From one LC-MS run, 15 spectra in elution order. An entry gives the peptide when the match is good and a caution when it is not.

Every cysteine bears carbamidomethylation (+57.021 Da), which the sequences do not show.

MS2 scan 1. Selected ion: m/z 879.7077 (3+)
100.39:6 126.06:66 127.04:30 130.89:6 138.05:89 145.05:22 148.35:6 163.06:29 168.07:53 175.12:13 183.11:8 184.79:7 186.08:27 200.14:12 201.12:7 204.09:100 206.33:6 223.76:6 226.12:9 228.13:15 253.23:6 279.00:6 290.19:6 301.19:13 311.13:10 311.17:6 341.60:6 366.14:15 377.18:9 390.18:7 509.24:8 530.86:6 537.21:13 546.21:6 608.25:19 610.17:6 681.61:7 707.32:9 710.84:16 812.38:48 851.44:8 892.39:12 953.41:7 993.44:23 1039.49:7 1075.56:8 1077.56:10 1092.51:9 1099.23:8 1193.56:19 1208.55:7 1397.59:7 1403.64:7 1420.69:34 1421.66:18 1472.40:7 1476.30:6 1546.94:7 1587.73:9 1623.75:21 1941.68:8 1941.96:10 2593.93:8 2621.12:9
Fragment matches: HexNAc (204.09), HexNAc fragment (138.05), HexNAc-2H2O (168.07), Y1++ (812.38), Y0+ (1420.69), HexNAc-H2O (186.08), y9+ (993.44), Y1+ (1623.75), y5+ (608.25), y11+ (1193.56), Y0++ (710.84), HexHexNAc (366.14), b2+ (228.13), a3+ (301.19), y4+ (537.21), y1+ (175.12), a2+ (200.14), y8+ (892.39), y6+ (707.32), y10+ (1092.51), y3+ (377.18), internal-TV-H2O (183.11), internal-TV (201.12), b3-H2O+ (311.17)
Match: N[+1216.4229]ITVTGQVACSDR [90%]

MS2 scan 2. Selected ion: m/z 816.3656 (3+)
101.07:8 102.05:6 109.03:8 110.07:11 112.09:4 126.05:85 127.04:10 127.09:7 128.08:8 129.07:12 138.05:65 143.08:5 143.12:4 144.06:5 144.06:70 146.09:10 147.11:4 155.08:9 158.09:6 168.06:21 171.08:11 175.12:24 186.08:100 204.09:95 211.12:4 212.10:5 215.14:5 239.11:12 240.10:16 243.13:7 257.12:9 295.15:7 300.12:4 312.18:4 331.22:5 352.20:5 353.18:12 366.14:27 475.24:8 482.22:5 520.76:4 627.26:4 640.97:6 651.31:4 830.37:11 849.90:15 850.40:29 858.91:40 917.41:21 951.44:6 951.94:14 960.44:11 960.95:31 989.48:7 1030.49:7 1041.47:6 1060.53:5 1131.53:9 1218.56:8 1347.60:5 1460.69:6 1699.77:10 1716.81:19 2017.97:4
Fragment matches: HexNAc-H2O (186.08), HexNAc (204.09), HexNAc fragment (144.06), HexNAc fragment (138.05), Y0++ (858.91), HexHexNAc (366.14), y1+ (175.12), y7+ (917.41), HexNAc-2H2O (168.06), Y0+ (1716.81), b2-NH3+ (240.10), b2-H2O+ (239.11), b3-NH3+ (353.18), imm. H (110.07), Y1++ (960.44), y6+ (830.37), b2+ (257.12), y9+ (1131.53), a1+ (101.07), y3+ (475.24), y10+ (1218.56), y8+ (1030.49), internal-LE (243.13), y2-NH3+ (295.15), y12+ (1460.69), imm. E (102.05), y1-NH3+ (158.09), b4-NH3+ (482.22), b3-H2O+ (352.20), internal-TI (215.14), imm. R-NH3 (112.09), y2+ (312.18)
Match: QQLESTISPEEYHR and O-linked sugar of composition HexNAc2Hex2 (+730.264 Da), position not fixed by the fragments [90%]

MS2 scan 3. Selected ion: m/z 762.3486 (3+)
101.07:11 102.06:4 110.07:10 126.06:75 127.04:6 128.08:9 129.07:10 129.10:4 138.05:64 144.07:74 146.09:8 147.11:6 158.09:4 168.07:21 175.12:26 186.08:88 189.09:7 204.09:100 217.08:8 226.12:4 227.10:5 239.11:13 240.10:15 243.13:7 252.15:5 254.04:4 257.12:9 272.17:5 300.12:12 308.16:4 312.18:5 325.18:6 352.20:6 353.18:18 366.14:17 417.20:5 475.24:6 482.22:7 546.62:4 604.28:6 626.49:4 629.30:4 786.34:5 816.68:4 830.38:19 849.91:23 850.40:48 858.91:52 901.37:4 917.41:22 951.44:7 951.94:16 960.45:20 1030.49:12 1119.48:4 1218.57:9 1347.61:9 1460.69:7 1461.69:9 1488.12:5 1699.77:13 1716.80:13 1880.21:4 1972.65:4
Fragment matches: HexNAc (204.09), HexNAc-H2O (186.08), HexNAc fragment (144.07), HexNAc fragment (138.05), Y0++ (858.91), y1+ (175.12), y7+ (917.41), HexNAc-2H2O (168.07), Y1++ (960.45), y6+ (830.38), b3-NH3+ (353.18), HexHexNAc (366.14), b2-NH3+ (240.10), b2-H2O+ (239.11), Y0+ (1716.80), y8+ (1030.49), a1+ (101.07), imm. H (110.07), y11+ (1347.61), y12+ iso1 (1461.69), b2+ (257.12), y10+ (1218.57), internal-ES (217.08), internal-LE (243.13), b4-NH3+ (482.22), internal-ST (189.09), y12+ (1460.69), y4+ (604.28), y3+ (475.24), b3-H2O+ (352.20), internal-PE (227.10), y2+ (312.18), y1-NH3+ (158.09), imm. E (102.06)
Match: QQLESTISPEEYHR, carrying O-linked sugar of composition HexNAc2Hex1 (+568.212 Da) at an undetermined site [90%]

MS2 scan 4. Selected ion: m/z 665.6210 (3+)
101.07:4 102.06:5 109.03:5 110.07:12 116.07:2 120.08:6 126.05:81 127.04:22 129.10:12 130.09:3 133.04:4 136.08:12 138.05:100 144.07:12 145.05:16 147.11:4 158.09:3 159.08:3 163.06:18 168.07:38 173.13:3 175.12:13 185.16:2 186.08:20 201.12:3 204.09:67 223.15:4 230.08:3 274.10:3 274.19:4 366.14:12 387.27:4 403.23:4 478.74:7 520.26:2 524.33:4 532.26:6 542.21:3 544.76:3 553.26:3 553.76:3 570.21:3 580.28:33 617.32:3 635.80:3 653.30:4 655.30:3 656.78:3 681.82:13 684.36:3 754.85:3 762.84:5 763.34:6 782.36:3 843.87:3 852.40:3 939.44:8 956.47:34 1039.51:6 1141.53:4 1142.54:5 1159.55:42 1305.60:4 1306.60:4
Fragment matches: HexNAc fragment (138.05), HexNAc (204.09), Y1+ (1159.55), HexNAc-2H2O (168.07), Y0+ (956.47), Y1++ (580.28), HexNAc-H2O (186.08), y1+ (175.12), Y2++ (681.82), imm. H (110.07), HexNAc fragment (144.07), HexHexNAc (366.14), Y0++ (478.74), Y3++ iso1 (763.34), Y3++ (762.84), Y1+Fuc++ (653.30), y3+ (387.27), imm. C(cam) (133.04), Y1+Fuc+ iso1 (1306.60), Y1+Fuc+ (1305.60), y4+ (524.33), y2+ (274.19), b5+ (570.21), internal-GT (159.08), y1-NH3+ (158.09), b7+ (782.36), Y2+Fuc++ (754.85), Y4++ (843.87), a5+ (542.21), y5+ (684.36)
Match: N[+1038.3751]GTCHLVR [90%]

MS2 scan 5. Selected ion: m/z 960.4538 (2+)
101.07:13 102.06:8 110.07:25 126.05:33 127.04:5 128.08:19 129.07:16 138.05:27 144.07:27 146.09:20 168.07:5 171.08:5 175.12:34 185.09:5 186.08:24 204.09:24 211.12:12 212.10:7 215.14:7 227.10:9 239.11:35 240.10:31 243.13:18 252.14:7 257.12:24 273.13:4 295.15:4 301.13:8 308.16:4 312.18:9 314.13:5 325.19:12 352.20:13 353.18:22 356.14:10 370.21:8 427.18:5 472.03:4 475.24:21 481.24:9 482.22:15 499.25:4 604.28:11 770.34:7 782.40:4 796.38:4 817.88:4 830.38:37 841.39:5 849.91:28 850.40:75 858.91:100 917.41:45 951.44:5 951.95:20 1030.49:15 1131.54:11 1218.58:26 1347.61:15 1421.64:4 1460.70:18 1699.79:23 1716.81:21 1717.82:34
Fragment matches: Y0++ (858.91), y7+ (917.41), y6+ (830.38), b2-H2O+ (239.11), Y0+ iso1 (1717.82), y1+ (175.12), b2-NH3+ (240.10), HexNAc fragment (144.07), HexNAc fragment (138.05), y10+ (1218.58), imm. H (110.07), HexNAc (204.09), HexNAc-H2O (186.08), b2+ (257.12), b3-NH3+ (353.18), Y0+ (1716.81), y3+ (475.24), internal-LE (243.13), y12+ (1460.70), b4-NH3+ (482.22), y11+ (1347.61), y8+ (1030.49), b3-H2O+ (352.20), a1+ (101.07), y4+ (604.28), y9+ (1131.54), internal-PEE (356.14), b4-H2O+ (481.24), y2+ (312.18), internal-PE (227.10), b3+ (370.21), internal-YH (301.13), imm. E (102.06), internal-TI (215.14), internal-SP (185.09), HexNAc-2H2O (168.07), internal-SPE (314.13), y2-NH3+ (295.15), b4+ (499.25), b7-H2O+ (782.40), internal-YH-CO (273.13)
Match: QQLESTISPEEYHR, carrying O-linked sugar of composition HexNAc1 (+203.079 Da) at an undetermined site [90%]

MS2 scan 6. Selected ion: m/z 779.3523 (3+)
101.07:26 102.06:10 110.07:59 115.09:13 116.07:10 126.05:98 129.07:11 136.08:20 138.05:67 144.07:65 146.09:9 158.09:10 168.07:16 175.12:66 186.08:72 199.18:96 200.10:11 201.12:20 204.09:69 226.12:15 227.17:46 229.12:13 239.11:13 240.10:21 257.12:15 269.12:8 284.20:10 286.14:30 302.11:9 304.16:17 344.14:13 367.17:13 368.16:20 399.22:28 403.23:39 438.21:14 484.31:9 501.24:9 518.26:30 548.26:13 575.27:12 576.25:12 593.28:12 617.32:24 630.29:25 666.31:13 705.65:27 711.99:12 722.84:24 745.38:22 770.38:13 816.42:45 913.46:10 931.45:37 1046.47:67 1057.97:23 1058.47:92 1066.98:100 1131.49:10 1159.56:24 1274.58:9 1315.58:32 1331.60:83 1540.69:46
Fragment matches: Y0++ (1066.98), HexNAc-H2O (186.08), HexNAc (204.09), HexNAc fragment (138.05), y1+ (175.12), HexNAc fragment (144.07), imm. H (110.07), y13+ (1540.69), y11+ (1315.58), a1+ (101.07), y4+ (630.29), b2-NH3+ (240.10), imm. Y (136.08), b3-NH3+ (368.16), internal-LD-CO (201.12), HexNAc-2H2O (168.07), b2+ (257.12), internal-PQ (226.12), b4-H2O+ (438.21), b2-H2O+ (239.11), internal-LD (229.12), b3-H2O+ (367.17), b5-H2O+ (575.27), b5+ (593.28), b5-NH3+ (576.25), internal-QA (200.10), y1-NH3+ (158.09), imm. E (102.06), y9+ (1131.49), y3+ (501.24)
Match: QQQAHPQPSGSELDEYYR with O-linked sugar of composition HexNAc1 (+203.079 Da); the site is not settled [90%]

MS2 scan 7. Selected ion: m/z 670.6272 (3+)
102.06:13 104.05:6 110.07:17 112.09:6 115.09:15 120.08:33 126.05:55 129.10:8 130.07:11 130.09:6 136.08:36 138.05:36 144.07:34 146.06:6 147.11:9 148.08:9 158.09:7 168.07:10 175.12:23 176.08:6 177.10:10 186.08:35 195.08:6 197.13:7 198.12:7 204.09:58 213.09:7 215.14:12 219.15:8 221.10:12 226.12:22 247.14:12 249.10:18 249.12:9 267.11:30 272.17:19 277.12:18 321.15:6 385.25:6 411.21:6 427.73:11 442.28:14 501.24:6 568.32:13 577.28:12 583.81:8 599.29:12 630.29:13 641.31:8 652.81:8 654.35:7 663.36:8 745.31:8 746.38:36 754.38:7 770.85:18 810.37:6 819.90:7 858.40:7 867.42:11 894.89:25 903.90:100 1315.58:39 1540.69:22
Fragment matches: Y0++ (903.90), HexNAc (204.09), y11+ (1315.58), imm. Y (136.08), HexNAc fragment (138.05), HexNAc-H2O (186.08), HexNAc fragment (144.07), b2+ (267.11), y1+ (175.12), internal-PQ (226.12), y13+ (1540.69), y13++ (770.85), b2-H2O+ (249.10), imm. H (110.07), y4+ (630.29), a1+ (102.06), HexNAc-2H2O (168.07), y5+ (745.31), y6+ (858.40), internal-PQ-CO (198.12), y1-NH3+ (158.09), imm. R-NH3 (112.09), y2-NH3+ (321.15), y3+ (501.24)
Match: EHPQPSGSELDEYYR with O-linked sugar of composition HexNAc1 (+203.079 Da) (unlocalised) [90%]

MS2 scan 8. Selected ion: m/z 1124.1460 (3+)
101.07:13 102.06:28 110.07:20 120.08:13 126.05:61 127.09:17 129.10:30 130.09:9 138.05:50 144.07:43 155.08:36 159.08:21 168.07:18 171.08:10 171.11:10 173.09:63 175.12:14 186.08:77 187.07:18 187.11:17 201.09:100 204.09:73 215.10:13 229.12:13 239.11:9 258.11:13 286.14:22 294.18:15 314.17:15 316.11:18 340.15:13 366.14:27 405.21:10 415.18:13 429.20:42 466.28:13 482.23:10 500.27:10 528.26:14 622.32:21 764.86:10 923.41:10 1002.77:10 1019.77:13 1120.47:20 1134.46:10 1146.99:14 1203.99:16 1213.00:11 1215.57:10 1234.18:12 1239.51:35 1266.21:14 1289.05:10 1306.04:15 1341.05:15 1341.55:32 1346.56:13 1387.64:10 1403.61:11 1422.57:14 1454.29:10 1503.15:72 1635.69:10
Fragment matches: none made
Match: not identified

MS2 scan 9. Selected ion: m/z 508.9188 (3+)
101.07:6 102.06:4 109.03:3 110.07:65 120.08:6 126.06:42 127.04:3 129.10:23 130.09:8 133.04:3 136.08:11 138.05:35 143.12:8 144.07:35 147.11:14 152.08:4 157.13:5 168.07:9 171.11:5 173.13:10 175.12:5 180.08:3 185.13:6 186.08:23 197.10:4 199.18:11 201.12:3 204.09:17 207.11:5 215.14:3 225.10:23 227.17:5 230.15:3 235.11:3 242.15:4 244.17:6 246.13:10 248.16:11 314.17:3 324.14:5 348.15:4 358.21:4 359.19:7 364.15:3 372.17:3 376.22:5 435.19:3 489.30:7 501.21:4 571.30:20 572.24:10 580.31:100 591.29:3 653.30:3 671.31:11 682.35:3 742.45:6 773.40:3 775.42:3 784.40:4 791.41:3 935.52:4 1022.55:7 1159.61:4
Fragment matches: Y0++ (580.31), imm. H (110.07), HexNAc fragment (144.07), HexNAc fragment (138.05), HexNAc-H2O (186.08), y1-H2O+ (129.10), b2+ (225.10), HexNAc (204.09), y1+ (147.11), b6+ (671.31), y2+ (248.16), b5+ (572.24), HexNAc-2H2O (168.07), internal-AV-CO (143.12), y1-NH3+ (130.09), y9+ (1022.55), y4+ (489.30), y3-NH3+ (359.19), imm. F (120.08), imm. Q (101.07), internal-AV (171.11), y3+ (376.22), internal-SF-CO (207.11), a2+ (197.10), y3-H2O+ (358.21), imm. E (102.06), y8+ (935.52), internal-IQ (242.15), b7+ (784.40), b4+ (501.21), internal-FEA (348.15), Y0+ (1159.61), b6-H2O+ (653.30), internal-SF (235.11), internal-SFE (364.15), internal-SFEA (435.19), y2-H2O+ (230.15), b3+ (372.17)
Match: HSFEAVIQTK + O-linked sugar of composition HexNAc1Hex1 (+365.132 Da) (site open) [90%]

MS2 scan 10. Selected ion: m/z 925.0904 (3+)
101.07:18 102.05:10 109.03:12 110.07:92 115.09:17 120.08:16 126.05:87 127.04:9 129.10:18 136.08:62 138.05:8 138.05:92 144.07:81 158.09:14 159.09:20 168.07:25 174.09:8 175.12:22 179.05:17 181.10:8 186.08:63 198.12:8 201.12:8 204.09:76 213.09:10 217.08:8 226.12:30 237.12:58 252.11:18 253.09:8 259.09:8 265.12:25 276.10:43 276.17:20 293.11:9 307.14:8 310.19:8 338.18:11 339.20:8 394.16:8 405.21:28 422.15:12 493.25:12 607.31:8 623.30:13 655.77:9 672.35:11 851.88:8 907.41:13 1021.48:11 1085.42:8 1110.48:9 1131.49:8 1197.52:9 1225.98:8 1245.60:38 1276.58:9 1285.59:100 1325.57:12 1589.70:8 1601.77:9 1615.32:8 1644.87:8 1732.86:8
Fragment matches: Y0++ (1285.59), HexNAc fragment (138.05), imm. H (110.07), HexNAc fragment (144.07), HexNAc (204.09), HexNAc-H2O (186.08), imm. Y (136.08), a2+ (237.12), y11+ (1245.60), internal-QP (226.12), y3+ (405.21), HexNAc-2H2O (168.07), b2+ (265.12), y1+ (175.12), y2+ (276.17), imm. Q (101.07), y4-NH3++ (252.11), imm. F (120.08), y1-NH3+ (158.09), y11++ (623.30), y8+ (907.41), b10+ (1325.57), internal-HNLQ (493.25), internal-YEE (422.15), imm. E (102.05), b9+ (1197.52), internal-YE (293.11), b3+ (394.16), internal-EE (259.09), internal-TD (217.08), internal-LQP (339.20), internal-QP-CO (198.12)
Match: TYEEYFHNLQPQLGQTTDETR and O-linked sugar of composition HexNAc1 (+203.079 Da), position not fixed by the fragments [90%]

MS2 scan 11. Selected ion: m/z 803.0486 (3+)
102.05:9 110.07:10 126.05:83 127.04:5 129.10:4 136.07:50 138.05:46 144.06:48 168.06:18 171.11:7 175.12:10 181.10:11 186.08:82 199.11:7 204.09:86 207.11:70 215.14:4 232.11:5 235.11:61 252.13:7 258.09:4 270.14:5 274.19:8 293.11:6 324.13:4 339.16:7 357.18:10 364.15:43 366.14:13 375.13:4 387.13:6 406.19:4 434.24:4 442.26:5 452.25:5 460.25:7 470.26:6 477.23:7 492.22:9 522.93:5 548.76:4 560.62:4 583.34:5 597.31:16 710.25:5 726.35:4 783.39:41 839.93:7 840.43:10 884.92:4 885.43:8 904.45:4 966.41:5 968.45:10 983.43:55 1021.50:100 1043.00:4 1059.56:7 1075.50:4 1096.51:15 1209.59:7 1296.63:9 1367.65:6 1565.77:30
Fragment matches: Y0++ (1021.50), HexNAc (204.09), HexNAc-H2O (186.08), a2+ (207.11), b2+ (235.11), y8+ (983.43), imm. Y (136.07), HexNAc fragment (144.06), HexNAc fragment (138.05), b3+ (364.15), y14++ (783.39), y14+ (1565.77), HexNAc-2H2O (168.06), y5+ (597.31), y9+ (1096.51), HexHexNAc (366.14), internal-PT-H2O (181.10), imm. H (110.07), y15++ iso1 (840.43), internal-PTAS (357.18), y1+ (175.12), y11+ (1296.63), imm. E (102.05), y8++ (492.22), y2+ (274.19), internal-PT (199.11), y15++ (839.93), internal-PT-CO (171.11), internal-PTA-H2O (252.13), b4+ (477.23), y10+ (1209.59), b10+ (1059.56), y4+ (460.25), internal-PTASL (470.26), internal-YE (293.11), internal-PCE (387.13), y12+ (1367.65), internal-PTA (270.14), internal-PCEHGE (710.25), y8-NH3+ (966.41), internal-PTASLL (583.34), y9++ (548.76), internal-EHG (324.13), internal-PC (258.09), y16++ (904.45), y6+ (726.35), internal-YEL (406.19)
Match: AYELPTASLLPCEHGEVR with O-linked sugar of composition HexNAc1Hex1 (+365.132 Da); the site is not settled [90%]

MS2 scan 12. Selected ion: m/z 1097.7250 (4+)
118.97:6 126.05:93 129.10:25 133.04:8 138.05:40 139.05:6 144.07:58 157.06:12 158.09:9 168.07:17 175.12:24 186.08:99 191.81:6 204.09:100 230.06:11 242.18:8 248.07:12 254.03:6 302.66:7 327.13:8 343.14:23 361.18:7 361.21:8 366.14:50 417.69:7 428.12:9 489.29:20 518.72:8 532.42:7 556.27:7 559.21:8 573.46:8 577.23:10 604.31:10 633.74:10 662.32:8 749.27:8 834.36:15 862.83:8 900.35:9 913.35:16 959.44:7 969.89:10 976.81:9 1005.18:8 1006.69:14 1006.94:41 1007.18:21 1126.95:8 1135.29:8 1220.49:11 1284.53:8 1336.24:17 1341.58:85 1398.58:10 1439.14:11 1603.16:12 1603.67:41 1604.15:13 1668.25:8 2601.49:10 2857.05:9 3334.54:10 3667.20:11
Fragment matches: none made
Match: no confident match

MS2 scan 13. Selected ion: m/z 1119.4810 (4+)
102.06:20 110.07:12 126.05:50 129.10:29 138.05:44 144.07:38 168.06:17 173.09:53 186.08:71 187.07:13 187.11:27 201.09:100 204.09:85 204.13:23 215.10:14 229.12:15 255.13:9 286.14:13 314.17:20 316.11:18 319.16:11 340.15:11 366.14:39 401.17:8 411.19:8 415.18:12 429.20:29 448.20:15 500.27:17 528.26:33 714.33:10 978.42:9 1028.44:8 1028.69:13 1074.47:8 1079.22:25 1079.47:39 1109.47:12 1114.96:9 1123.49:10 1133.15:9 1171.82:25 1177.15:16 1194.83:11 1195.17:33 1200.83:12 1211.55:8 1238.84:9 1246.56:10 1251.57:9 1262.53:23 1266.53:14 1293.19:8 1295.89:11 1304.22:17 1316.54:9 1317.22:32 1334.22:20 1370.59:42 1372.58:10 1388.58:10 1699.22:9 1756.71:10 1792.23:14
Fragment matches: none made
Match: none found

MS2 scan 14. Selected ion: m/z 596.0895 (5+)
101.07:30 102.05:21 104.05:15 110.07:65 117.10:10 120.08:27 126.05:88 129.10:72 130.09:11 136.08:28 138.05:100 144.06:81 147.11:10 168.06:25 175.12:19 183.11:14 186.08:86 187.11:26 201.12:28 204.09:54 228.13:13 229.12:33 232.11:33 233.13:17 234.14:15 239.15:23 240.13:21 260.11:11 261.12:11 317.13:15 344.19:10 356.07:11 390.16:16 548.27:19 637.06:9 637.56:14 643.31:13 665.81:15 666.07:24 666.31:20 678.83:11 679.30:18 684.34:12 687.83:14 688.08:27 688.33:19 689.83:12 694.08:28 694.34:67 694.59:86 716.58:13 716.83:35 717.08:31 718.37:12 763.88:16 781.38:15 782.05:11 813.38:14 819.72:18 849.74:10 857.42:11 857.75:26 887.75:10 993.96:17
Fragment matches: none made
Match: no reliable match

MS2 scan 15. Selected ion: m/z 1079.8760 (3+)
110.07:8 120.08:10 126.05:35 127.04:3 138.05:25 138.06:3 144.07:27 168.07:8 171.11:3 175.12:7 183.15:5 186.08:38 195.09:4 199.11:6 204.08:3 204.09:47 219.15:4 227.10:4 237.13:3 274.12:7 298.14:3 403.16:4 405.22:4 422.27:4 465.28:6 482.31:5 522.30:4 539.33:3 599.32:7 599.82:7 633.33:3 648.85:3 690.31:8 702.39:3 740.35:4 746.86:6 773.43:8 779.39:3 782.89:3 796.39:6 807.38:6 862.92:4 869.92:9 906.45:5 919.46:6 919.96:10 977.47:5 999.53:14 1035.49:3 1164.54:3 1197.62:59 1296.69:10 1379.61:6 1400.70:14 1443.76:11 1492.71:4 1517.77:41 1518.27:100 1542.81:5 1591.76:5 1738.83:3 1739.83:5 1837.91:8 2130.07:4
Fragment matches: Y0++ iso1 (1518.27), y11+ (1197.62), HexNAc (204.09), Y0++ (1517.77), HexNAc-H2O (186.08), HexNAc fragment (144.07), HexNAc fragment (138.05), y9+ (999.53), y13+ (1443.76), y12+ (1296.69), imm. F (120.08), b16++ iso1 (919.96), b15++ (869.92), HexNAc-2H2O (168.07), b12++ (690.31), imm. H (110.07), y7+ (773.43), b16+ (1837.91), y11++ iso1 (599.82), y1+ (175.12), b2+ (274.12), y11++ (599.32), b14++ (796.39), b13++ (746.86), y4-NH3+ (465.28), b12+ (1379.61), b7+ (807.38), internal-PT (199.11), b16++ (919.46), b15+ iso1 (1739.83), y14+ (1542.81), y4+ (482.31), b8+ (906.45), b14+ (1591.76), internal-EP (227.10), internal-GH (195.09), b13+ (1492.71), b3+ (403.16), internal-PIGH (405.22), y5-NH3+ (522.30), a7+ (779.39), y5+ (539.33), internal-IG (171.11), internal-PIGHVE (633.33), internal-HV (237.13), b15+ (1738.83), y6+ (702.39), internal-PEA (298.14), b10+ (1164.54), b9+ (1035.49), y12++ (648.85)
Match: ICEPIGHVEETNIVFVPTPEAYGPPIR + O-linked sugar of composition HexNAc1 (+203.079 Da) (site open) [90%]

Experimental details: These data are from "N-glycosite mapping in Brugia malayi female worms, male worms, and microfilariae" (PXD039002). Sample origin: Brugia malayi. Recorded for this sample: material: whole worms; time: adult male; treatment: PNGase F deglycosylation in 18O water; extract: total tryptic peptides (no enrichment). Proteins were subjected to digestion with trypsin. MS used: Q Exactive.